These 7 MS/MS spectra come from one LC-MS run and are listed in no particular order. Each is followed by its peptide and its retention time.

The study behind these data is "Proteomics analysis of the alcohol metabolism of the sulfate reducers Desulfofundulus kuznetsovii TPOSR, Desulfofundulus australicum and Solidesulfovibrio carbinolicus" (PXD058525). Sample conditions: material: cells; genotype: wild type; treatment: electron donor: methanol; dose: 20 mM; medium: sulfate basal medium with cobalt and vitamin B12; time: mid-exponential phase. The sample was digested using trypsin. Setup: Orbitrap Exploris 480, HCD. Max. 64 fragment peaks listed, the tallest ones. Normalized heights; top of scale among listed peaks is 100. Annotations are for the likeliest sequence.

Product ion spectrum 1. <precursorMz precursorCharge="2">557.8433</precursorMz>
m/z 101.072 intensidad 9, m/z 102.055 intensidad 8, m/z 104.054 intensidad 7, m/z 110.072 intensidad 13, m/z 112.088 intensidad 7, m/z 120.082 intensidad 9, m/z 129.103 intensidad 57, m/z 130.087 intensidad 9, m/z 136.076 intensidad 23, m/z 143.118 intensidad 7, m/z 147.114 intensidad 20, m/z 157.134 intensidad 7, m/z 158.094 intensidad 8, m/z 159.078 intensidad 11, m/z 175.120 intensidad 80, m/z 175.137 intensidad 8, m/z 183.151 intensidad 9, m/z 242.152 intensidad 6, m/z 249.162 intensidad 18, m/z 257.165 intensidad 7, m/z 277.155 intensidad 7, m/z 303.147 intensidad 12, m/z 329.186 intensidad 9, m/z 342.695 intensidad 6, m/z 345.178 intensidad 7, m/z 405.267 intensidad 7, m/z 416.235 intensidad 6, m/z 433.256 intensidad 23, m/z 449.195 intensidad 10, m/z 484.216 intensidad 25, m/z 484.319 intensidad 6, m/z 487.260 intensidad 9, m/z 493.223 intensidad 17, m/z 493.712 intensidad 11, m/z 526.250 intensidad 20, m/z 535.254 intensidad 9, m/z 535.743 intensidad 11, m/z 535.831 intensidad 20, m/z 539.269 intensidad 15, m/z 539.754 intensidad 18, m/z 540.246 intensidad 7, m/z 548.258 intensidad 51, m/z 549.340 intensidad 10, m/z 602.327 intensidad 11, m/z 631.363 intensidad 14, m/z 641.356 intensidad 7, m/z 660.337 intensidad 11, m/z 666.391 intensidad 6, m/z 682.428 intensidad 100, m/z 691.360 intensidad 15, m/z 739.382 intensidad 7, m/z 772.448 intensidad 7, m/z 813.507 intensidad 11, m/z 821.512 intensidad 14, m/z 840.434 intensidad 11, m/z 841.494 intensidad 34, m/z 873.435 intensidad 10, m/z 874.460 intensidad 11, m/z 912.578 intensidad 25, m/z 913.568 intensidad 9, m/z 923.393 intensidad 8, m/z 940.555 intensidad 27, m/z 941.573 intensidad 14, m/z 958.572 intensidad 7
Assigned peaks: 175.12 y1, 484.32 y4, 682.43 y6, 277.16 b2, 433.26 b3, 631.36 b5, 841.49 b7, 940.56 b8, 158.09 y1-NH3, 257.17 y2-NH3, 821.51 y7-NH3, 416.24 b3-NH3, 249.16 a2, 405.27 a3, 112.09 imm R-NH3, 136.08 imm Y
Sequence: LYRPTPLVR
Confidence: 95%
Recorded at 17.7 min

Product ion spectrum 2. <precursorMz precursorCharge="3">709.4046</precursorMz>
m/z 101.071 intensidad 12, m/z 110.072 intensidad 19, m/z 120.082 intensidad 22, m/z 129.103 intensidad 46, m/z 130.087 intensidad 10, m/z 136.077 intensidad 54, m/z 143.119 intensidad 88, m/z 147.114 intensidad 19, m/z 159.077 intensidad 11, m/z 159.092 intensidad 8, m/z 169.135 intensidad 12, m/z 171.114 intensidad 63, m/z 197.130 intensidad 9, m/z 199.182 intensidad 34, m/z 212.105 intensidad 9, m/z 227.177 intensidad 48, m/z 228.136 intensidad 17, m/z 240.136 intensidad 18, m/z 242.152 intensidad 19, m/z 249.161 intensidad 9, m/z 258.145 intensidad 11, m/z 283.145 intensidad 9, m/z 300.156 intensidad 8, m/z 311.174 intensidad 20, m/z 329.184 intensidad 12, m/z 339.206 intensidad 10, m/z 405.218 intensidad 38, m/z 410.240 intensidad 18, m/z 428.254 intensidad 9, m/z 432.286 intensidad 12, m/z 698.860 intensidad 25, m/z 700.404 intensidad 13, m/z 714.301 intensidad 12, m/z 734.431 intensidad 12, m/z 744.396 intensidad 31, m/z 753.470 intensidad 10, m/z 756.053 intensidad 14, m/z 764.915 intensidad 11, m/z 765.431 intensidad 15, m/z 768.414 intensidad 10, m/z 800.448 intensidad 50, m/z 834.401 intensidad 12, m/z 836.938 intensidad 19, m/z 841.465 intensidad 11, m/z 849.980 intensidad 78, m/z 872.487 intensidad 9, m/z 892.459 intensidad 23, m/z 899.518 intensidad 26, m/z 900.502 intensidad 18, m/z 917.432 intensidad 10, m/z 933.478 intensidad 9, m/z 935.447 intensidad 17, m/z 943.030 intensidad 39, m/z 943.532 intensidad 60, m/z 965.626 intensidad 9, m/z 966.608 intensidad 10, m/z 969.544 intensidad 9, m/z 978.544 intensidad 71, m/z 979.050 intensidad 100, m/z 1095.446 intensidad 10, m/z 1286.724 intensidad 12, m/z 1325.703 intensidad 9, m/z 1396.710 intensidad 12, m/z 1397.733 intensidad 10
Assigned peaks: 147.11 y1, 744.40 y6, 872.49 y7, 943.53 y8, 1286.72 y11, 700.40 y12++, 764.92 y13++, 800.45 y14++, 849.98 y15++, 899.52 y16++, 943.03 y17++, 978.54 y18++, 171.11 b2, 242.15 b3, 329.18 b4, 428.25 b5, 969.54 b10, 129.10 y1-H2O, 130.09 y1-NH3, 258.15 y2-NH3, 841.47 y15-NH3++, 311.17 b4-H2O, 410.24 b5-H2O, 143.12 a2, 159.08 int(AS), 300.16 int(VAE), 101.07 imm Q, 979.05 y18++ isotope
Sequence: AVASVVAELETLAKPTRDQK
Confidence: 99%
Recorded at 36.1 min

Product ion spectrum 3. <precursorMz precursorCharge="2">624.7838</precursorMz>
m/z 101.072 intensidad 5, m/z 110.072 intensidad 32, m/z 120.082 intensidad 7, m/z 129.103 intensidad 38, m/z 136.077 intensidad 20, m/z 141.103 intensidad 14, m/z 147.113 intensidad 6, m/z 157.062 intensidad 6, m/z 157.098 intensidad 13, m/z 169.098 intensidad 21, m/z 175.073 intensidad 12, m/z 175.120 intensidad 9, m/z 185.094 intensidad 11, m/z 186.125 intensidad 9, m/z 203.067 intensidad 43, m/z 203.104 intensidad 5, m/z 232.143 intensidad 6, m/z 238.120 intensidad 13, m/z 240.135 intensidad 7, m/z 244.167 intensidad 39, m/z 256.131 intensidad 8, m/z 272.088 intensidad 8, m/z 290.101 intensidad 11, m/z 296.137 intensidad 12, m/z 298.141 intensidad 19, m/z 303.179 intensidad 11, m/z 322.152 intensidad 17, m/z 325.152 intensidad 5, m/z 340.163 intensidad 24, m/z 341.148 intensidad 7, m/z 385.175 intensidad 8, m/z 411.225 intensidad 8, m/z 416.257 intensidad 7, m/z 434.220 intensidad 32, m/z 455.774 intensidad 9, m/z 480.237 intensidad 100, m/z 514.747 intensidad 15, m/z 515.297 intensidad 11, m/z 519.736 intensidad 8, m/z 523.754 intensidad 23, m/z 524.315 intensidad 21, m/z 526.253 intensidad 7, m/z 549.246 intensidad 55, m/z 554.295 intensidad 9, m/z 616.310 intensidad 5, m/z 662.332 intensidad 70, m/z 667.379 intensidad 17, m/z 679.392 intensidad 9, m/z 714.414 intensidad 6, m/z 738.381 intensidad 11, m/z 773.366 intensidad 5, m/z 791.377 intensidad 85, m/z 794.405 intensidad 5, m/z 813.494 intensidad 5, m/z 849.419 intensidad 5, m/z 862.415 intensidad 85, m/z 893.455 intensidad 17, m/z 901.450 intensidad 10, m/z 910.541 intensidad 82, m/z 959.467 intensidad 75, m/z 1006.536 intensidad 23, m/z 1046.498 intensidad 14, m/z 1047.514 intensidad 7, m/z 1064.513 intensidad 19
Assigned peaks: 175.12 y1, 232.14 y2, 303.18 y3, 434.22 y4, 549.25 y5, 662.33 y6, 791.38 y7, 862.42 y8, 959.47 y9, 480.24 y9++, 1046.50 y10, 523.75 y10++, 203.07 b2, 290.10 b3, 773.37 y7-H2O, 514.75 y10-H2O++, 272.09 b3-H2O, 175.07 a2, 141.10 int(PA-CO), 157.10 int(SP-CO), 169.10 int(PA), 185.09 int(SP), 238.12 int(SPA-H2O), 256.13 int(SPA), 298.14 int(PAE), 385.18 int(SPAE), 411.23 int(PAEL), 526.25 int(PAELD)
Sequence: SDSPAELDMAGR
Confidence: 99%
Recorded at 20.5 min

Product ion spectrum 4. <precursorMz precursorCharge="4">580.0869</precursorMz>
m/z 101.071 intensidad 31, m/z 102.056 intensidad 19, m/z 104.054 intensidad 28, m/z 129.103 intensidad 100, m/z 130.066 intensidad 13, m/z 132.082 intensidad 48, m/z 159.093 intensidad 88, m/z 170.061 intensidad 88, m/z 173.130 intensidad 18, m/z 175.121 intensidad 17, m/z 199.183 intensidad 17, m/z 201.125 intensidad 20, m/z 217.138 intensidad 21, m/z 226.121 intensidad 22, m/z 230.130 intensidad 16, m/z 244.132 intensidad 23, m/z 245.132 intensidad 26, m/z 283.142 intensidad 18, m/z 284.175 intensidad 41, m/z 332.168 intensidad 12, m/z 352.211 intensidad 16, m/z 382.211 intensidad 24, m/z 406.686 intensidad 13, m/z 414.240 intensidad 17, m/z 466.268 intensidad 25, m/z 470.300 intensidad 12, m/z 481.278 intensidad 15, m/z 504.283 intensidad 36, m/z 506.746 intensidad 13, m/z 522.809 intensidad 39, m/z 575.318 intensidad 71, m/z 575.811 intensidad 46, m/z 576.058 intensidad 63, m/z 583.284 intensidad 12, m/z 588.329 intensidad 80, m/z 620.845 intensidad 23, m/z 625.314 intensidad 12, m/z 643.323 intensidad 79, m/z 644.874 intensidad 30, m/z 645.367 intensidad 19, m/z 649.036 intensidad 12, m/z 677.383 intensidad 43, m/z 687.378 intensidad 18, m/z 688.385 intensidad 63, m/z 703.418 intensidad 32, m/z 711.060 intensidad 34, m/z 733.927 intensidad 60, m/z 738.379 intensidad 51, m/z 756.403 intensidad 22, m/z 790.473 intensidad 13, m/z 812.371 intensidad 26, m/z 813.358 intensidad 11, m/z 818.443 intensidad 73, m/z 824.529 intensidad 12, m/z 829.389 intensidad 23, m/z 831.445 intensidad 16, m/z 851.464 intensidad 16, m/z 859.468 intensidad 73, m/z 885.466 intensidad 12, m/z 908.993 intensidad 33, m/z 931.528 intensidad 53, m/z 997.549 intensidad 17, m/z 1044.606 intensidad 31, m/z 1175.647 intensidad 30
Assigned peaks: 284.18 y2, 643.32 y5, 756.40 y6, 997.55 y8, 620.85 y10++, 677.38 y11++, 733.93 y12++, 790.47 y13++, 283.14 b3, 382.21 b4, 481.28 b5, 738.38 b7, 851.46 b8, 129.10 y1-H2O, 625.31 y5-H2O, 1175.65 b11-NH3, 470.30 int(LIDK), 101.07 imm Q, 102.06 imm E
Sequence: GPQVVQELLIDKLQLPFDHK
Confidence: 90%
Recorded at 42.1 min

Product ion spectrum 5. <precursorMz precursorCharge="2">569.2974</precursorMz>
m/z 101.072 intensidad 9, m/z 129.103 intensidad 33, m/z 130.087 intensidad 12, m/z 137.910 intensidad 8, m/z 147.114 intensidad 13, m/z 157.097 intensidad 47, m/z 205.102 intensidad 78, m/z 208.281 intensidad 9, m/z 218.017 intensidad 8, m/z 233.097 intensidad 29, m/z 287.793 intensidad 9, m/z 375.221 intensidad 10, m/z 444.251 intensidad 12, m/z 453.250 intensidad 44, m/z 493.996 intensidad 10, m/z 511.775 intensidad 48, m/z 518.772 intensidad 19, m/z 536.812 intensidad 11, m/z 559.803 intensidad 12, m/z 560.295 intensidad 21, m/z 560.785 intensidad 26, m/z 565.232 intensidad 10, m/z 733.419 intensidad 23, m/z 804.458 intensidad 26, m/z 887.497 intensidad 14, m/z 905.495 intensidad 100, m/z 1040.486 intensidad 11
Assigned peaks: 147.11 y1, 375.22 y3, 733.42 y6, 804.46 y7, 905.50 y8, 453.25 y8++, 518.77 y9++, 233.10 b2, 129.10 y1-H2O, 130.09 y1-NH3, 887.50 y8-H2O, 444.25 y8-H2O++, 205.10 a2, 560.30 p-H2O++, 560.79 p-NH3++
Sequence: TMTATKEVEK
Confidence: 99%
Recorded at 8.5 min

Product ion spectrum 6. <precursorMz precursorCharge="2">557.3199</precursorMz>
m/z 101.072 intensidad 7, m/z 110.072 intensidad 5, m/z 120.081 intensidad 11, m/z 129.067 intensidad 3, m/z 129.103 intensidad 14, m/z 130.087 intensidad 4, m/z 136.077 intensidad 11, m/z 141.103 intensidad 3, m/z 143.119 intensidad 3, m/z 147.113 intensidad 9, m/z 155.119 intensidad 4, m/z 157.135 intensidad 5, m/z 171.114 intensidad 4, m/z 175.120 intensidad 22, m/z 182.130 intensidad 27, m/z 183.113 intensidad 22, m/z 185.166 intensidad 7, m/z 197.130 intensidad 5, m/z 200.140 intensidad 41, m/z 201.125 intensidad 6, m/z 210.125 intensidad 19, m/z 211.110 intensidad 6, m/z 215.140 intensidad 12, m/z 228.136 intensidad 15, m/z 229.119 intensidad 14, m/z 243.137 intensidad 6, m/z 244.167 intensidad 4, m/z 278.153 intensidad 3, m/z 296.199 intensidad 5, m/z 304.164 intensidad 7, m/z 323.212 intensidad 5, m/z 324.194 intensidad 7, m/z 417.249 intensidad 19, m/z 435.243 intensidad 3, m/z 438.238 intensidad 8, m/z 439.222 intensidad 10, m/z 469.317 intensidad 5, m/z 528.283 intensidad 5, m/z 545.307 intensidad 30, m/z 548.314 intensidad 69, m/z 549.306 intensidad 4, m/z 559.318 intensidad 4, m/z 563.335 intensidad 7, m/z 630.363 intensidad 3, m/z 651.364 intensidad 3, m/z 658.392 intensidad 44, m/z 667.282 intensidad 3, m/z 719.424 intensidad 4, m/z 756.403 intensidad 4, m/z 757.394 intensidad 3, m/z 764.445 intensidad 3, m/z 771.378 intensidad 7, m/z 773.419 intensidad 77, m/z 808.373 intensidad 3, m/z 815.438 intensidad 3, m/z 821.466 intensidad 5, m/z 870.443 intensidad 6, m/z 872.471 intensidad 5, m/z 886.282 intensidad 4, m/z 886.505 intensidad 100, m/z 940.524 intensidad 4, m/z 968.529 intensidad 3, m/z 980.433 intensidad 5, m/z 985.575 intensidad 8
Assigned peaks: 175.12 y1, 304.16 y2, 417.25 y3, 545.31 y4, 658.39 y5, 773.42 y6, 886.51 y7, 985.58 y8, 228.14 b2, 528.28 y4-NH3, 435.24 y7-NH3++, 210.13 b2-H2O, 211.11 b2-NH3, 323.21 b3-H2O, 324.19 b3-NH3, 438.24 b4-H2O, 439.22 b4-NH3, 101.07 a1, 200.14 a2, 548.31 p-H2O++, 201.13 int(ID-CO), 215.14 int(LE-CO), 229.12 int(ID), 243.14 int(LE)
Sequence: QVIDLQLER
Confidence: 99%
Recorded at 27.4 min

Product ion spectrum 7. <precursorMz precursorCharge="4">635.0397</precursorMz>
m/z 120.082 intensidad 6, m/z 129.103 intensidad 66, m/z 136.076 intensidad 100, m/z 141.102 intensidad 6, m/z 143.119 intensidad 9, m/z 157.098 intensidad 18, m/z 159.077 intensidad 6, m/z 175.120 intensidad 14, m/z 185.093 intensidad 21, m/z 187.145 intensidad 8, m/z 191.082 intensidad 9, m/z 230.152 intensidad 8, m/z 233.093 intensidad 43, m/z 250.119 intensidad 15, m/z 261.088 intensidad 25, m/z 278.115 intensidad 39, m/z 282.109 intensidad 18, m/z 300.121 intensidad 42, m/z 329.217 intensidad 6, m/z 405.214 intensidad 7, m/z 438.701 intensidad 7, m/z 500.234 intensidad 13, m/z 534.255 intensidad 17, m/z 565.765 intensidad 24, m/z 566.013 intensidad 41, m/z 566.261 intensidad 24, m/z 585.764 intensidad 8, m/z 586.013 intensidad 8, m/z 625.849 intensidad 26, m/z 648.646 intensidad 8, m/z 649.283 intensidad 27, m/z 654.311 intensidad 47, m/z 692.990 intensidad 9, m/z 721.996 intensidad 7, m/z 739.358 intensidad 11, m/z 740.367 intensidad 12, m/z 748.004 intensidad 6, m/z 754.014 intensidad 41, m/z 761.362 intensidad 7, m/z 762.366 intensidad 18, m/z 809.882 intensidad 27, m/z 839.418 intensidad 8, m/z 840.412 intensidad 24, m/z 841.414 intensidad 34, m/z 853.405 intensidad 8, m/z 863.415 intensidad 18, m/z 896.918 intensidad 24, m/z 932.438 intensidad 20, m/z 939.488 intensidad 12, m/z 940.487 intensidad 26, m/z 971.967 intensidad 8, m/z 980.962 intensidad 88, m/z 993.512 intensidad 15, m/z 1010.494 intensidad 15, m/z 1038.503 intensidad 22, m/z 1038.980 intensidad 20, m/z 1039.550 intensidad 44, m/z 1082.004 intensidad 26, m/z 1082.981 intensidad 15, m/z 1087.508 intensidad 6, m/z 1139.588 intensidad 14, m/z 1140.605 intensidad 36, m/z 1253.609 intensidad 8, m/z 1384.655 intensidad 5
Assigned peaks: 175.12 y1, 405.21 y3, 534.26 y4, 649.28 y5, 762.37 y6, 863.42 y7, 1010.49 y8, 1253.61 y10, 1384.66 y11, 761.36 y12++, 809.88 y13++, 853.41 y14++, 896.92 y15++, 932.44 y16++, 980.96 y17++, 654.31 y17+++, 1082.00 y19++, 754.01 y20+++, 565.77 y20++++, 278.12 b2, 971.97 y17-H2O++, 261.09 b2-NH3, 250.12 a2, 157.10 int(PS-CO), 159.08 int(AS), 185.09 int(PS), 282.11 int(PSD-H2O), 300.12 int(PSD), 120.08 imm F, 136.08 imm Y, 566.01 y20++++ isotope, 566.26 y20++++ 2nd isotope
Sequence: YNPSDPASSPHMDKFTLDETER
Confidence: 99%
Recorded at 23.9 min